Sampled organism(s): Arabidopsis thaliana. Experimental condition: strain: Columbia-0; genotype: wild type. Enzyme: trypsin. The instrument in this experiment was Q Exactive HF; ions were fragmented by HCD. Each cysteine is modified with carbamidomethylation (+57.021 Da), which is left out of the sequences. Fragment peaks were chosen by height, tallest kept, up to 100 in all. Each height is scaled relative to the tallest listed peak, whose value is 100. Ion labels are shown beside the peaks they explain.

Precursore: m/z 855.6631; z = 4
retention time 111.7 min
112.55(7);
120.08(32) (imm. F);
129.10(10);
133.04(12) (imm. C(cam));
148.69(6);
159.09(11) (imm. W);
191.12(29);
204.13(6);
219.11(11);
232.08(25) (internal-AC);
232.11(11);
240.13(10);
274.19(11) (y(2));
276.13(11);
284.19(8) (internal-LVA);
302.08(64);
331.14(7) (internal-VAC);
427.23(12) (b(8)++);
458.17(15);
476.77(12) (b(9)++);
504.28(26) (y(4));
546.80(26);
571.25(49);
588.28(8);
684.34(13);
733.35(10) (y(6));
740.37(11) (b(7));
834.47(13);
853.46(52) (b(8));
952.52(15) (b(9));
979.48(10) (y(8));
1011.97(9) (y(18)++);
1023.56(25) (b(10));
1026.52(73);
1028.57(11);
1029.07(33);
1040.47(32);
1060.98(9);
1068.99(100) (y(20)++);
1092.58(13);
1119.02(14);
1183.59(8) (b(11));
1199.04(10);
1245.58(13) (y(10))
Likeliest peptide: WGGKPDVLVACVGGGSNAMGLFHEFVNDTEVR picked at isotope +1 [90%]
PTMs: only the fixed ones | Elemental formula: C150H228N42O46S2 | Theoretical neutral mass: 3417.6234 Da | Explained intensity: 46% | Backbone bonds with an ion: 12 of 31 | Observed mass: 3418.623 Da (M+1 peak)